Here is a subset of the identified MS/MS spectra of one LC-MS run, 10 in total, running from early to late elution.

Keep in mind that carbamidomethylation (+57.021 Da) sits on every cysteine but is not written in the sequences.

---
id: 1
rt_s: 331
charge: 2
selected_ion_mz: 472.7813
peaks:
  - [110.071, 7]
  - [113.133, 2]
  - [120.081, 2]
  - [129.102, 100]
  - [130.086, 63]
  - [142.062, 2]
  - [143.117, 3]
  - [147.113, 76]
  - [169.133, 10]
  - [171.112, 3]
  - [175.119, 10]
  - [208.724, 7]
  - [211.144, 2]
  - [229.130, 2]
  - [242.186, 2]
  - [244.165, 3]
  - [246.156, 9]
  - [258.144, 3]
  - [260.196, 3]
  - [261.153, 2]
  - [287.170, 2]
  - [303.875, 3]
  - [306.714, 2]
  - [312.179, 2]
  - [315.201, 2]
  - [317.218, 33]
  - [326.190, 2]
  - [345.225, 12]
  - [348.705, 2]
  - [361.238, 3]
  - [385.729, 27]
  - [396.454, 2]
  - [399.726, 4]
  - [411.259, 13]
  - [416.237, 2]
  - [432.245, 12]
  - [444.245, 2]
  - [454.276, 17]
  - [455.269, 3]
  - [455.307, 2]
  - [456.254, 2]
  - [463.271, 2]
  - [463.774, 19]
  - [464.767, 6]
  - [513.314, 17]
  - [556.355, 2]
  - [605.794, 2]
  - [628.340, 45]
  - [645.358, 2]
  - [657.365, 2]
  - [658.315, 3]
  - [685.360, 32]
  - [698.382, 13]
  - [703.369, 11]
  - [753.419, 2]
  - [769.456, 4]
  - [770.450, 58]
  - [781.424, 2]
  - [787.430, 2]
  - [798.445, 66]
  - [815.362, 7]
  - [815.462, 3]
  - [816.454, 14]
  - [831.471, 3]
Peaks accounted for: y1 (147.113); y2 (260.196); y3 (317.218); y4 (432.245); y6 (703.369); y7 (831.471); y7²⁺ (416.237); b2 (242.186); b4 (513.314); b5 (628.340); b6 (685.360); b7 (798.445); b7²⁺ (399.726); y1-H2O (129.102); y1-NH3 (130.086); b7-NH3 (781.424); a6 (657.365); a7 (770.450); precursor-H2O²⁺ (463.774); GL-CO internal (143.117); GL internal (171.112)
Sequence: LKRDDGLK
Conf.: 0.99
Formula: C40H73N13O13; Monoisotopic mass: 943.5451 Da

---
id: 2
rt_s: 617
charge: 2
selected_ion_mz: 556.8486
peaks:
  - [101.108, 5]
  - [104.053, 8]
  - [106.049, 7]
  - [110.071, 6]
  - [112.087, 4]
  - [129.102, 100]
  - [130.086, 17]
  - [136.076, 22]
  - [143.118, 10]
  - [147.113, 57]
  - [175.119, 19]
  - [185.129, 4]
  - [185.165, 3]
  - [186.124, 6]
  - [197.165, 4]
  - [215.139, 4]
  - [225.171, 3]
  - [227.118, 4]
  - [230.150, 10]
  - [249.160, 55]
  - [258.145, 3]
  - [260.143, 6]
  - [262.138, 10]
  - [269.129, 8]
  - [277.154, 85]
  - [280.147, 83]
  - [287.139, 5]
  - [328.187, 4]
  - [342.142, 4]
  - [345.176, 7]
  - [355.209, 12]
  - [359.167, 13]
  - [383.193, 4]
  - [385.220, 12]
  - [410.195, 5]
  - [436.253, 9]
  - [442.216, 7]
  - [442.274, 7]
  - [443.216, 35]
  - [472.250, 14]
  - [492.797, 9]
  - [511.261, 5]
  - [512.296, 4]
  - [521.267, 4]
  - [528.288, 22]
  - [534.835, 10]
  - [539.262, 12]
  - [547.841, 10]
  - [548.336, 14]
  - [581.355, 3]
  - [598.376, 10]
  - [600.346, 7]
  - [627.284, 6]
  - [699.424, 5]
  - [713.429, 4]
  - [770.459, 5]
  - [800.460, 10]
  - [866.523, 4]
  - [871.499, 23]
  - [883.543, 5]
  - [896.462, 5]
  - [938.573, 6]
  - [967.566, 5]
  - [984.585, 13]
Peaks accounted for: y1 (175.119); y5 (598.376); y6 (699.424); y7 (770.459); y8 (883.543); y8²⁺ (442.274); y9 (984.585); y9²⁺ (492.797); b2 (230.150); b9 (938.573); y5-NH3 (581.355); y8-NH3 (866.523); y9-NH3 (967.566); b5-H2O²⁺ (249.160); a1 (101.108); precursor-H2O²⁺ (547.841); precursor-NH3²⁺ (548.336); imm R-NH3 (112.087)
Sequence: KTLATPAVRR
Conf.: 0.99
Formula: C48H89N17O13; Monoisotopic mass: 1111.6826 Da

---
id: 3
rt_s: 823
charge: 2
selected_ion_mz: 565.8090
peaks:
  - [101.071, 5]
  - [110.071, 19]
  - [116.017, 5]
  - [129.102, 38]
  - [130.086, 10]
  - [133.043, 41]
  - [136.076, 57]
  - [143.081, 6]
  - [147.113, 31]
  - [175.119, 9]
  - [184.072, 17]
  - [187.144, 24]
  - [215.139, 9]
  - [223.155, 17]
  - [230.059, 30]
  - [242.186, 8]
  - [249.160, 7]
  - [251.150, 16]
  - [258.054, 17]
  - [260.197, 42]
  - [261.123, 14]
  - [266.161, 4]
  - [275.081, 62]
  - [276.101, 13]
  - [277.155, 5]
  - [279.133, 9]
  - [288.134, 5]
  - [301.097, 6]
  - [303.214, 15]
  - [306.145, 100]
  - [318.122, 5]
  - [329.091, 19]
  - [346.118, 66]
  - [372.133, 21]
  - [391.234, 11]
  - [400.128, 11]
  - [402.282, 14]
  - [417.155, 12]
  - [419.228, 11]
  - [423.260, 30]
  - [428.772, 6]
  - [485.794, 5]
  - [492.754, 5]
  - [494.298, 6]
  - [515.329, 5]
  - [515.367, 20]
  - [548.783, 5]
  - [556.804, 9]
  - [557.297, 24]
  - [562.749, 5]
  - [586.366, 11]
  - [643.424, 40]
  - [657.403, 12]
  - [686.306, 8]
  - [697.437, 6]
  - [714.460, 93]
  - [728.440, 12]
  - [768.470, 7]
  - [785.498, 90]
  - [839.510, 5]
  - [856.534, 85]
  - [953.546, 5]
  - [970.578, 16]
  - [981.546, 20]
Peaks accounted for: y1 (147.113); y2 (303.214); y3 (402.282); y4 (515.367); y5 (643.424); y6 (714.460); y7 (785.498); y8 (856.534); y8²⁺ (428.772); y9 (970.578); y9²⁺ (485.794); b2 (275.081); b3 (346.118); b4 (417.155); b9²⁺ (492.754); y1-H2O (129.102); y1-NH3 (130.086); y6-NH3 (697.437); y7-NH3 (768.470); y8-NH3 (839.510); y9-NH3 (953.546); b2-NH3 (258.054); b3-NH3 (329.091); b4-NH3 (400.128); a1 (133.043); a3 (318.122); precursor-H2O²⁺ (556.804); precursor-NH3²⁺ (557.297); AA internal (143.081); imm Q (101.071)
Sequence: CNAAAQLVRK
Conf.: 0.99
Formula: C46H83N17O14S; Monoisotopic mass: 1129.6026 Da

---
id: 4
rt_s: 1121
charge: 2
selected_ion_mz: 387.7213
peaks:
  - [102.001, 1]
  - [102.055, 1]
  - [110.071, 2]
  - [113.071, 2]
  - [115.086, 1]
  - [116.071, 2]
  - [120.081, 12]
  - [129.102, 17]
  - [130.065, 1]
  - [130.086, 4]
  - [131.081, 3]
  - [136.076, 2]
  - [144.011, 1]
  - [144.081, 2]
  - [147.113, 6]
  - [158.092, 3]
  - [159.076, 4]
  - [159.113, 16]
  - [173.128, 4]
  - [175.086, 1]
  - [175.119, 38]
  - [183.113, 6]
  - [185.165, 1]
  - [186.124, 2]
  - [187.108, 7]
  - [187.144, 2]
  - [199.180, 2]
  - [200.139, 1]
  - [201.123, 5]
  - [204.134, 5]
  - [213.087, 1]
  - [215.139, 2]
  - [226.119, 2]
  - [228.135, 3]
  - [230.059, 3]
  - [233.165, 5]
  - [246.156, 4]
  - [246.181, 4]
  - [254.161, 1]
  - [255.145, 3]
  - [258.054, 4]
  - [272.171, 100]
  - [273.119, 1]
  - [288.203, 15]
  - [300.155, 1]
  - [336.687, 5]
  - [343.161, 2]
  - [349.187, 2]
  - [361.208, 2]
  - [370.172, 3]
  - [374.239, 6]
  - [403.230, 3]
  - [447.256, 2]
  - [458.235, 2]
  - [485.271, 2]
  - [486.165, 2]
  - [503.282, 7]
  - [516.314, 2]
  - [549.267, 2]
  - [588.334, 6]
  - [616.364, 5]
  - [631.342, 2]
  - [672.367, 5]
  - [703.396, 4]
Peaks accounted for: y1 (147.113); y2 (204.134); y4 (374.239); y5 (503.282); y6 (616.364); y7 (703.396); b2 (159.076); y1-H2O (129.102); y1-NH3 (130.086); y2-H2O (186.124); y2-NH3 (187.108); y5-H2O (485.271); a2 (131.081); imm E (102.055)
Sequence: ASIEGLGK
Conf.: 0.90
Formula: C33H59N9O12; Monoisotopic mass: 773.4283 Da

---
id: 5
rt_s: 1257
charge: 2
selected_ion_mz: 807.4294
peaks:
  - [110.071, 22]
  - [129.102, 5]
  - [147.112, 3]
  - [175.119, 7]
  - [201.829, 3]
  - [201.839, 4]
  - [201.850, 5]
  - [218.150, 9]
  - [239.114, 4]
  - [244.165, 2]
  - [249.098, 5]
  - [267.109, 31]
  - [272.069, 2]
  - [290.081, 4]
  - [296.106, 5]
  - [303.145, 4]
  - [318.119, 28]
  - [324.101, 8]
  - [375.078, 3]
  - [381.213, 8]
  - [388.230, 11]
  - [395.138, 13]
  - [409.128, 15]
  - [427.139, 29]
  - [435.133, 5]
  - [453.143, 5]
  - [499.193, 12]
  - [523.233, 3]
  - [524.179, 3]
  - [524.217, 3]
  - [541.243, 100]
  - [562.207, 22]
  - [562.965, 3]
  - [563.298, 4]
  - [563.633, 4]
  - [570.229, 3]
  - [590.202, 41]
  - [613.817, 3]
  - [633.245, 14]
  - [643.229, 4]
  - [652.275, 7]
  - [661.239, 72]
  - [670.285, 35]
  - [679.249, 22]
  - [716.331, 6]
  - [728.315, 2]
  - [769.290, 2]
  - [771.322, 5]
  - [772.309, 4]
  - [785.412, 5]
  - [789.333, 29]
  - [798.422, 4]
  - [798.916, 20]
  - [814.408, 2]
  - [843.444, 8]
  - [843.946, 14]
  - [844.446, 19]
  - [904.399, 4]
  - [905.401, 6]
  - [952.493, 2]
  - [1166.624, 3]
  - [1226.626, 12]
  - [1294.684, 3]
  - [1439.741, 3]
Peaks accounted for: y1 (175.119); y3 (388.230); y8 (952.493); y10 (1166.624); y11 (1294.684); b10 (1226.626); b10²⁺ (613.817); b12 (1439.741); b2-NH3 (303.145); precursor-H2O²⁺ (798.422); precursor-NH3²⁺ (798.916); imm H (110.071)
Sequence: YRQLTAHLQDVNR
Conf.: 0.90
Formula: C69H112N24O21; Monoisotopic mass: 1612.8434 Da

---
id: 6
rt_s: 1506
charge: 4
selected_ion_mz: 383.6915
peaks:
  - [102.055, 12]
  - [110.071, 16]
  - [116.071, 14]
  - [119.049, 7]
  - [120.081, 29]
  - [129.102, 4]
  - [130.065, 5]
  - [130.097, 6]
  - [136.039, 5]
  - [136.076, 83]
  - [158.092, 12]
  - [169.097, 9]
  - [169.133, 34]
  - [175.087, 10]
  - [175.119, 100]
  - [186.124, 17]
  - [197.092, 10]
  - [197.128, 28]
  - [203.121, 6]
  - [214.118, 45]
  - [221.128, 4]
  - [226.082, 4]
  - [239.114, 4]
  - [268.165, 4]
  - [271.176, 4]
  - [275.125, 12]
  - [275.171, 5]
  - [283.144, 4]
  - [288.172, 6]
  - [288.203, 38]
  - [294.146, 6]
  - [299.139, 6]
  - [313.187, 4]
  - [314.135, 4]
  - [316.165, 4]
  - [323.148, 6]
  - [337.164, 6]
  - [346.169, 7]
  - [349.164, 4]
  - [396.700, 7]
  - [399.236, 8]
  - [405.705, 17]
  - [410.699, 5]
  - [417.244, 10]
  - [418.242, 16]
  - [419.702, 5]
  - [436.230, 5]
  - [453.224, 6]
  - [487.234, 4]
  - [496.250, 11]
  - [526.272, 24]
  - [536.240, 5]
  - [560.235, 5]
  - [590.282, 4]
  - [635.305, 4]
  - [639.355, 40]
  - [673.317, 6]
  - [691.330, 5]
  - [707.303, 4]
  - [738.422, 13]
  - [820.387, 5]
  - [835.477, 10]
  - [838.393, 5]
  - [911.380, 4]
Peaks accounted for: y1 (175.119); y4 (526.272); y5 (673.317); y5²⁺ (337.164); y6 (820.387); y6²⁺ (410.699); y1-NH3 (158.092); b2-H2O (197.128); imm F (120.081); imm Y (136.076)
Sequence: TIPIDGDFFSYTR
Conf.: 0.90
Formula: C71H102N16O22; Monoisotopic mass: 1530.7355 Da

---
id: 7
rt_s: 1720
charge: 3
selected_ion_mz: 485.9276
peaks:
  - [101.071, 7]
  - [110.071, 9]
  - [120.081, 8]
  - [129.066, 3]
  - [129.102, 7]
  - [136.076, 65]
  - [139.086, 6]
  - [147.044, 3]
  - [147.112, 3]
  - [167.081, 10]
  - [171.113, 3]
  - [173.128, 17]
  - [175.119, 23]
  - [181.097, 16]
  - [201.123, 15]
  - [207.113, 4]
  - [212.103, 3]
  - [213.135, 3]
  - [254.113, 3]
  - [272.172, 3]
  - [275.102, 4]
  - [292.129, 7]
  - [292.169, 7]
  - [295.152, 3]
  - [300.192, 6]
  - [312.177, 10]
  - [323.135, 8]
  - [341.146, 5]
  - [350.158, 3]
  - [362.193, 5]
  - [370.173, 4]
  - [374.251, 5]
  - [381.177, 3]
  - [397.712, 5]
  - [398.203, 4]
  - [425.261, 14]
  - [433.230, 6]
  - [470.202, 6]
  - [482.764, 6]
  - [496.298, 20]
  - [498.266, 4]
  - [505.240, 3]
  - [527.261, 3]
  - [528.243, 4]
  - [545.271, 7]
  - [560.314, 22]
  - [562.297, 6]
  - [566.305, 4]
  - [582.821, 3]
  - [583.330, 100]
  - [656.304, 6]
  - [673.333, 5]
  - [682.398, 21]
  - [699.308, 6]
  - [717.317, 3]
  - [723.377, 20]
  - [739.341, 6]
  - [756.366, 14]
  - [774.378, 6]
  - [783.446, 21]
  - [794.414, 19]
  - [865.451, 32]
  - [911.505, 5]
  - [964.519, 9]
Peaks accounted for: y1 (175.119); y3 (374.251); y5 (560.314); y6 (723.377); y6²⁺ (362.193); y7 (794.414); y7²⁺ (397.712); y8 (865.451); y8²⁺ (433.230); y9 (964.519); y9²⁺ (482.764); y11²⁺ (582.821); b2 (292.129); b2-NH3 (275.102); SLV internal (300.192); imm Q (101.071); imm Y (136.076)
Sequence: YQSLVAAYGEAKR
Conf.: 0.90
Formula: C65H102N18O20; Monoisotopic mass: 1454.7518 Da

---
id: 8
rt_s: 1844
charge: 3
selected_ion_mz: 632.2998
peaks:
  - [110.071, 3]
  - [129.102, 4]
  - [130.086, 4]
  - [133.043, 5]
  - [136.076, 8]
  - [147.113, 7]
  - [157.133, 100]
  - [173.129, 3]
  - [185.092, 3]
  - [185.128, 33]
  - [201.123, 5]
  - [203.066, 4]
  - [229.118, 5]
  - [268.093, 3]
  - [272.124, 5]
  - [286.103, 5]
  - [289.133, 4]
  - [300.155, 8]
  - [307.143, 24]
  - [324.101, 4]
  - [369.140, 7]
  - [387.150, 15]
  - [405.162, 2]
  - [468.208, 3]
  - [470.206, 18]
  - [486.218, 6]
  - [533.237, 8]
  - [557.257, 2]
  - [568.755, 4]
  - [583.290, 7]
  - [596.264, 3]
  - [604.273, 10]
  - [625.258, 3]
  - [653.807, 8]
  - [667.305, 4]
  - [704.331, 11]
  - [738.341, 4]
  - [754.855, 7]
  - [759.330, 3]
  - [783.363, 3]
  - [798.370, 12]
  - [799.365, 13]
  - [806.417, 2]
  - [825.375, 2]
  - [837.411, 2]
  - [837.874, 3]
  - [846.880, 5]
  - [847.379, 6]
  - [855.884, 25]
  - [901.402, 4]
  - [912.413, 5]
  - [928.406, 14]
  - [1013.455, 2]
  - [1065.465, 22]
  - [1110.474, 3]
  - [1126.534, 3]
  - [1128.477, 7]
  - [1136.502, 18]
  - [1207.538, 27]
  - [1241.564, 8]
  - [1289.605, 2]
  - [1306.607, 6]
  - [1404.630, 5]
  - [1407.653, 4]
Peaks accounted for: y1 (147.113); y2 (307.143); y3 (470.206); y4 (583.290); y6 (799.365); y7 (928.406); y8 (1065.465); y8²⁺ (533.237); y9 (1136.502); y9²⁺ (568.755); y10 (1207.538); y10²⁺ (604.273); y11 (1306.607); y11²⁺ (653.807); y12 (1407.653); y12²⁺ (704.331); y13²⁺ (754.855); y14²⁺ (798.370); y15²⁺ (855.884); b2 (185.128); b3 (300.155); y1-H2O (129.102); y1-NH3 (130.086); y2-H2O (289.133); y15-H2O²⁺ (846.880); y15-NH3²⁺ (847.379); a2 (157.133); TV-CO internal (173.129); TV internal (201.123); DS internal (203.066); LD internal (229.118); YC internal (324.101); DSTT internal (405.162); imm H (110.071); imm C(cam) (133.043); imm Y (136.076)
Sequence: ALDSTTVAAHESEIYCK
Conf.: 0.99
Formula: C80H127N21O30S; Monoisotopic mass: 1893.8778 Da

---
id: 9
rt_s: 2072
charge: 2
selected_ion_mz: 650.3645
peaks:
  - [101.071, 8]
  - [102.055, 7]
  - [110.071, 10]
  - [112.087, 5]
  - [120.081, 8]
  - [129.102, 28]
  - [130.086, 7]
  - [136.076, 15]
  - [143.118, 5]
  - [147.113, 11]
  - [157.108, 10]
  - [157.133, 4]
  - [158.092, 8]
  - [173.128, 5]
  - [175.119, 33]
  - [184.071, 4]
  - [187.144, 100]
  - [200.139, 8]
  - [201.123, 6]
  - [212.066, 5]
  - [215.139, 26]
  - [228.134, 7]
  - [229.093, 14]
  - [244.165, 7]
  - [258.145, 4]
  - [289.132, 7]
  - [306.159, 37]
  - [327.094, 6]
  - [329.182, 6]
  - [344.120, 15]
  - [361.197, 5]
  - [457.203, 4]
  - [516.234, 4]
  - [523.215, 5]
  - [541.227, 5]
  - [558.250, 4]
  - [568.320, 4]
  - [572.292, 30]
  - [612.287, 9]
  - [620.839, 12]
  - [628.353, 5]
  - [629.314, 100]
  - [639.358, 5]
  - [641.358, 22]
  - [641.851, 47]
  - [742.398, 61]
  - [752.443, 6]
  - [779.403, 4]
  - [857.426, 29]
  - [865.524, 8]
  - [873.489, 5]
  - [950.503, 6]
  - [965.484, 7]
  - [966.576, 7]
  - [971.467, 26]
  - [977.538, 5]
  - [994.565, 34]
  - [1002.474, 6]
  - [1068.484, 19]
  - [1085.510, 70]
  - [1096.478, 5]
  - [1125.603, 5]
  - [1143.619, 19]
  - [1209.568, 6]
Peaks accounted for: y1 (175.119); y2 (306.159); y11 (1143.619); b7 (639.358); b8 (752.443); b9 (865.524); b10 (994.565); b11 (1125.603); y1-H2O (157.108); y1-NH3 (158.092); y2-NH3 (289.132); b10-NH3 (977.538); a10 (966.576); precursor-H2O²⁺ (641.358); precursor-NH3²⁺ (641.851); GVT internal (258.145); imm E (102.055); imm R-NH3 (112.087)
Sequence: RPGVTAGILEMR
Conf.: 0.99
Formula: C55H98N18O16S; Monoisotopic mass: 1298.7129 Da
Likely co-fragmented peptide: TLNNDLGPNWR/2 at m/z 650.33, with b2 (215.139); b3 (329.182); y2 (361.197); b5 (558.250); y4 (572.292); y5 (629.314); y6 (742.398); y7 (857.426); y8 (971.467); y9 (1085.510)

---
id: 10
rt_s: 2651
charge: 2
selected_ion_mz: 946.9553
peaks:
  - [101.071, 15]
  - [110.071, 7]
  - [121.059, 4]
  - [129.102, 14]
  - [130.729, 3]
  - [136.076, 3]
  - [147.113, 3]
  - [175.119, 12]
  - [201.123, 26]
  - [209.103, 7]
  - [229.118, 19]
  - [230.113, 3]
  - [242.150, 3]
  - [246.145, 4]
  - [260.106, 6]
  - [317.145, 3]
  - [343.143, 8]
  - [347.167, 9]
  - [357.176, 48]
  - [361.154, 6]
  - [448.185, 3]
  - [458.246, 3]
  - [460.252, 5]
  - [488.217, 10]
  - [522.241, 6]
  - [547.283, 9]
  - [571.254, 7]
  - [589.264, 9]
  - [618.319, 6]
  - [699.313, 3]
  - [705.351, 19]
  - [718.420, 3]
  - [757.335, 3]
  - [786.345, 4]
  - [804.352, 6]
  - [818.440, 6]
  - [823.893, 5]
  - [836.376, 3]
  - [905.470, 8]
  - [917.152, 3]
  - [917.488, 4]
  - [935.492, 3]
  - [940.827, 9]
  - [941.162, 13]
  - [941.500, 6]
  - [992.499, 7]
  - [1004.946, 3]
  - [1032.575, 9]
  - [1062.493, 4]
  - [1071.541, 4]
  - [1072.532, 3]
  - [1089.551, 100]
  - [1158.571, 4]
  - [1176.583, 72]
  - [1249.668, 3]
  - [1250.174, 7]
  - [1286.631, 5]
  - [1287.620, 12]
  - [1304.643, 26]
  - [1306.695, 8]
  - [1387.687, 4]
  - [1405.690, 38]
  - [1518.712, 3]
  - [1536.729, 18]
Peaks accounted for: y1 (175.119); y3 (347.167); y9 (905.470); y10 (992.499); y11 (1089.551); y12 (1176.583); y13 (1304.643); y14 (1405.690); y15 (1536.729); b2 (229.118); b3 (357.176); b4 (488.217); b5 (589.264); b7 (804.352); y11-H2O (1071.541); y11-NH3 (1072.532); y12-H2O (1158.571); y13-H2O (1286.631); y13-NH3 (1287.620); y14-H2O (1387.687); y15-H2O (1518.712); y16-H2O²⁺ (823.893); b5-H2O (571.254); b6-H2O (699.313); b7-H2O (786.345); a2 (201.123); TQ internal (230.113); IQ internal (242.150); QM internal (260.106); TQS internal (317.145); QMT-H2O internal (343.143); QMT internal (361.154); MTQS internal (448.185); imm Q (101.071)
Sequence: DIQMTQSPSTLSASVGDR
Conf.: 0.99
Formula: C76H129N23O31S; Monoisotopic mass: 1891.8946 Da

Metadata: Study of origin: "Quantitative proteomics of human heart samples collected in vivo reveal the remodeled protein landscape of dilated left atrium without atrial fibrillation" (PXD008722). In terms of species, the sample is from Homo sapiens. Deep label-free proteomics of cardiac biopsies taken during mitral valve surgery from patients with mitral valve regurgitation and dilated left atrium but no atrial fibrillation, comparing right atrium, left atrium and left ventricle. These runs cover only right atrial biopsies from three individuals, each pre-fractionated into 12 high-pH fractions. Experimental condition: material: right atrium biopsy; clinical group: mitral valve regurgitation; fraction: 10. The protease here was trypsin. Fragmentation by HCD; spectra measured on Q Exactive.